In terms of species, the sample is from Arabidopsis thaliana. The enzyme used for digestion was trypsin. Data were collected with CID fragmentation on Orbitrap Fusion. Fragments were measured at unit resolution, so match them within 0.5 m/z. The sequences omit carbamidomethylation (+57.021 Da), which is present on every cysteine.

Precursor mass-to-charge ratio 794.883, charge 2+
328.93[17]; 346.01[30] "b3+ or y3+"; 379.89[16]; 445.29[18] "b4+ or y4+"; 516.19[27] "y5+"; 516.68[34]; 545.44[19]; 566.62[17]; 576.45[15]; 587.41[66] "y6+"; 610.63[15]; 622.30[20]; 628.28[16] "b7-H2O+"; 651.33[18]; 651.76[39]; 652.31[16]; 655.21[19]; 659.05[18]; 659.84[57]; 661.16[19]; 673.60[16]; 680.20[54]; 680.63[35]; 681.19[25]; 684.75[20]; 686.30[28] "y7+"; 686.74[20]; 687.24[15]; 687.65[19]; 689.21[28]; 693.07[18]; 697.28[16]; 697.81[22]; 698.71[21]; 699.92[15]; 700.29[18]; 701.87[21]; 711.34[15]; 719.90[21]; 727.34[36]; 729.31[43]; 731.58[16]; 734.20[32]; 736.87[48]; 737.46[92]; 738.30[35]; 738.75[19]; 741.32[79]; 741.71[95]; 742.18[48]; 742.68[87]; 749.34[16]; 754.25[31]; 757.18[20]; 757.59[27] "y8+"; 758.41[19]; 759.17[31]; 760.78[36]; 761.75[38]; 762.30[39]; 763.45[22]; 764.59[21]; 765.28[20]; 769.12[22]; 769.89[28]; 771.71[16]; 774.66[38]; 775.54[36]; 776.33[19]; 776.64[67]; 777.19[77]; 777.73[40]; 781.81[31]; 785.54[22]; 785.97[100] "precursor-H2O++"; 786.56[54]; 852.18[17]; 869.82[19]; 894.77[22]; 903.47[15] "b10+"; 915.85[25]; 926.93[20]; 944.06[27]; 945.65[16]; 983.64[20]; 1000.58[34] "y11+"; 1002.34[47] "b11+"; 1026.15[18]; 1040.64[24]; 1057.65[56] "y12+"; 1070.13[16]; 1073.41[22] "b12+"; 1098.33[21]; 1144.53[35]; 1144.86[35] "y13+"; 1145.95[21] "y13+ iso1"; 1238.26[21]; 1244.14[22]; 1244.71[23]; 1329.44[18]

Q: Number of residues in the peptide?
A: Residue count: 17.

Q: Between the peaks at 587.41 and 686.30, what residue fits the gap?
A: The difference is 98.89, which corresponds to valine (V), residue mass 99.07.

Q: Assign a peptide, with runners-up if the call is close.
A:
1. SEEVSGGGEAVAAVGNR: 99%